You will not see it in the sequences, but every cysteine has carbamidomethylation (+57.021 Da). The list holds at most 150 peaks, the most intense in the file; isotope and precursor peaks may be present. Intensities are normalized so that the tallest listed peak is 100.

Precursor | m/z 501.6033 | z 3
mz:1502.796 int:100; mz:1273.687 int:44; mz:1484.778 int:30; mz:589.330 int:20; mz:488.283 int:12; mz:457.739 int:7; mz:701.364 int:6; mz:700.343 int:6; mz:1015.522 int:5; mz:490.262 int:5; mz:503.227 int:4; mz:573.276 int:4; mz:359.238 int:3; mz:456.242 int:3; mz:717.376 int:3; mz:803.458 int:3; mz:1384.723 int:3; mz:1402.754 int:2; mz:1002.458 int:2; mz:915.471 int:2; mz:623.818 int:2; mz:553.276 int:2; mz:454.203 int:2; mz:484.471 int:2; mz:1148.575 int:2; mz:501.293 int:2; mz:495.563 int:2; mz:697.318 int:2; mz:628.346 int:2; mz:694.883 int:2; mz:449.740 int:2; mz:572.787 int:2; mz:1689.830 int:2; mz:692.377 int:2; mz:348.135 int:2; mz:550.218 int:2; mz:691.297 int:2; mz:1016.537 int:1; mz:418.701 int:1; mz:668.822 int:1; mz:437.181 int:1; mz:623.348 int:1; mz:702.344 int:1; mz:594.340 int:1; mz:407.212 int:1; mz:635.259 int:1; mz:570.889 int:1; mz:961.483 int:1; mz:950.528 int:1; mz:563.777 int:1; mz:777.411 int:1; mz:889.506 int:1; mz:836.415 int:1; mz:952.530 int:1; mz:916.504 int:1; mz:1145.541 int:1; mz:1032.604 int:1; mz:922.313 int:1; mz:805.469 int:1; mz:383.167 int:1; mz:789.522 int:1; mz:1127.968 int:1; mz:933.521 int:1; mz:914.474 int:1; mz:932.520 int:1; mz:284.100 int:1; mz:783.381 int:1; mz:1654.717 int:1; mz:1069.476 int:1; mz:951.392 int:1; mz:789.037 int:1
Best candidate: TQSHVFK[hydroxyisobutyryl]TELAR
Confidence: fairly high, 90%
Modified residues: hydroxyisobutyrylation on K7 | Calculated monoisotopic mass: 1501.7889 Da | Precursor error: -0.5 ppm | Matched intensity: 68% | Bonds covered: 8 of 11 | Protein: Calcium-binding and coiled-coil domain-containing protein 1 (Calcoco1, Q8CGU1) | Position in protein: 445-456 | Measured neutral mass: 1501.788 Da | Residues whose order the peaks leave open: S3-H4, L10-R12
Peak identities: [(359.24, "y3"), (437.18, "b4-NH3"), (454.20, "b4"), (457.74, "b7 2+"), (488.28, "y4"), (553.28, "b5"), (563.78, "b9-H2O 2+"), (572.79, "b9 2+"), (589.33, "y5"), (628.35, "y10-H2O 2+"), (692.38, "y11-H2O 2+"), (700.34, "b6"), (701.36, "y11 2+"), (803.46, "y6"), (914.47, "b7"), (932.52, "y7-H2O"), (933.52, "y7-H2O isotope"), (950.53, "y7"), (1015.52, "b8"), (1273.69, "y10"), (1384.72, "y11-NH3"), (1502.80, "prec")]

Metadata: The sample analysed here came from Mus musculus. The sample: material: kidney. For digestion, trypsin was used. Tandem mass spectra were obtained on timsTOF Pro. Fragment m/z values are singly charged equivalents where a charge could be assigned, and as recorded otherwise.